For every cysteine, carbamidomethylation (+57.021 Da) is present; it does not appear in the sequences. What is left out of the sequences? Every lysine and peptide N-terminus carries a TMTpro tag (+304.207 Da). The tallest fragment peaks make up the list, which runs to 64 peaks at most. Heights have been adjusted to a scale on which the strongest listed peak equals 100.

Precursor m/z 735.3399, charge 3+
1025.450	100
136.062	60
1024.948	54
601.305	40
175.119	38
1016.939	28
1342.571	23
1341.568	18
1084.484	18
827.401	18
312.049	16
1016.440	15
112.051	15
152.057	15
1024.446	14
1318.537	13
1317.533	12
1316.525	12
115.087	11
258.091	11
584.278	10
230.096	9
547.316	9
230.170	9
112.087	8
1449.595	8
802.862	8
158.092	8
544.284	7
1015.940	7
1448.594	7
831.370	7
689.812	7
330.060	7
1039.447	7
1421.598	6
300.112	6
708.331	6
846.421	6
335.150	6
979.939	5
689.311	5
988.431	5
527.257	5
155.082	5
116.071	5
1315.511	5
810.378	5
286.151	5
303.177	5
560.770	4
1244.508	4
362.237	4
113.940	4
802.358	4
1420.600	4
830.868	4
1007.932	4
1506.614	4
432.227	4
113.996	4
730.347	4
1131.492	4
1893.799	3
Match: GGQCRPCPCPEGPGSQR - firm
PTMs: only the fixed ones; Formula: C81[13C]7H143N29[15N]2O29S3; Monoisotopic mass: 2203.0006 Da; Precursor mass error: -1.2 ppm; Explained intensity: 36%; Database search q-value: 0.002; Species: Homo sapiens; Termini: one end was not made by the enzyme; Order taken from the database: G2-Q3, C4-R5, P8-C9, P13-S15
Fragment assignments: y_1 (175.119), y_2 (303.177), y_5 (544.284), y_6 (601.305), y_7 (730.347), y_8 (827.401), y_10 (1084.484), y_11 (1244.508), y_12 (1341.568), b_1 (362.237), b_3 (547.316), b_5²⁺ (432.227), b_7²⁺ (560.770), b_9²⁺ (689.311), b_11²⁺ (802.358), b_12²⁺ (830.868), y_1-NH3 (158.092), y_2-NH3 (286.151), y_5-NH3 (527.257), y_6-NH3 (584.278), y_8-NH3 (810.378), b_5-NH3 (846.421), imm R-NH3 (112.087), b_9²⁺+i (689.812), b_11²⁺+i (802.862), b_12²⁺+i (831.370), y_12+i (1342.571)

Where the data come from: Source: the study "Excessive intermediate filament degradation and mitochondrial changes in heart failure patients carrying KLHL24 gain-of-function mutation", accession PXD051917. Source organism: Homo sapiens. Enzymatic digestion was performed using trypsin. Mass spectrometer Orbitrap Exploris 480, fragmentation HCD.